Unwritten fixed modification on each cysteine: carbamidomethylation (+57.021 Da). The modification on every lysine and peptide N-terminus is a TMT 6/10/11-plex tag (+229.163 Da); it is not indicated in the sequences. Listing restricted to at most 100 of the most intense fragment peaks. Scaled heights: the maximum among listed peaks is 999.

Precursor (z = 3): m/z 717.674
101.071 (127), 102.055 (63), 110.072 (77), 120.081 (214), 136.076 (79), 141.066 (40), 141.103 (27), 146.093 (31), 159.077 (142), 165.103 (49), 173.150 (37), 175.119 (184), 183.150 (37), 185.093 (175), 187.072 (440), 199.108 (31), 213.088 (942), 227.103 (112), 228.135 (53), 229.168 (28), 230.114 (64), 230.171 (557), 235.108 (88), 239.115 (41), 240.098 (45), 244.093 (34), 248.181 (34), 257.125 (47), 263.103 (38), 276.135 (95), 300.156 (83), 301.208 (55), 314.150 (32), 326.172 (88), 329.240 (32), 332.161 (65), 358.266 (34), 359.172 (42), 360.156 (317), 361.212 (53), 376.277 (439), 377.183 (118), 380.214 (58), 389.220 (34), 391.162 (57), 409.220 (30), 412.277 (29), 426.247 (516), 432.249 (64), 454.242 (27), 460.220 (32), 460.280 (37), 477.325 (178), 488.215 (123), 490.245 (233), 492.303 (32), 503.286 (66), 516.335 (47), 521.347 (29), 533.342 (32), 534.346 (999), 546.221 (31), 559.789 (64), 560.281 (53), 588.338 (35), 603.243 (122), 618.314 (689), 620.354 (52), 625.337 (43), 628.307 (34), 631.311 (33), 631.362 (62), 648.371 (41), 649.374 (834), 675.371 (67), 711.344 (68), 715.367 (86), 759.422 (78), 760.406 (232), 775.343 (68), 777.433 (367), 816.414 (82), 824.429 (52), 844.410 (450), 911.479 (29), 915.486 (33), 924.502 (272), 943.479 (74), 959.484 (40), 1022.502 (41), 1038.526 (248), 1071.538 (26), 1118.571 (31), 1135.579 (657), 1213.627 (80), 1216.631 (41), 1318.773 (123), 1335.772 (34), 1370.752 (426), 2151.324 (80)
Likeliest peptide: AMADPEVQQIM[Oxidation]SDPAM[Oxidation]R [good, 90%]
Modified residues: oxidation on M11 and oxidation on M16; Chemical formula: C85[13C]4H148N23[15N]O31S3; Intensity explained: 25%; From protein: Stress-induced-phosphoprotein 1 (STIP1, P31948); Position in protein: 489-505; Order not shown by the fragments: Q9-D13, P14-M16
Peak annotations: [(101.07, "imm. Q"), (102.06, "imm. E"), (175.12, "y1"), (230.17, "cleaved tag"), (301.21, "b1"), (426.25, "y4-CH4SO"), (432.25, "b2"), (490.25, "y4"), (503.29, "b3"), (618.31, "b4"), (628.31, "y6-CH4SO"), (715.37, "b5"), (775.34, "y7-CH4SO"), (816.41, "a6"), (844.41, "b6"), (915.49, "a7"), (943.48, "b7"), (1071.54, "b8")]

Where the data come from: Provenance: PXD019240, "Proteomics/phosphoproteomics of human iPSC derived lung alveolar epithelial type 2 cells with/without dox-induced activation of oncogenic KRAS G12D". The sample was sourced from Homo sapiens. Recorded for this sample: strain: iPSC line with NKX2-1 GFP and SFTPC tdTomato reporters; material: iPSC-derived alveolar epithelial type 2 cells; genotype: doxycycline-inducible KRAS G12D in AAVS1; extract: whole proteome; tmt mix: doxycycline vs vehicle. The enzyme used for digestion was trypsin. MS used: Q Exactive HF-X. Fragment peaks have been charge-reduced to 1+ wherever their charge could be determined.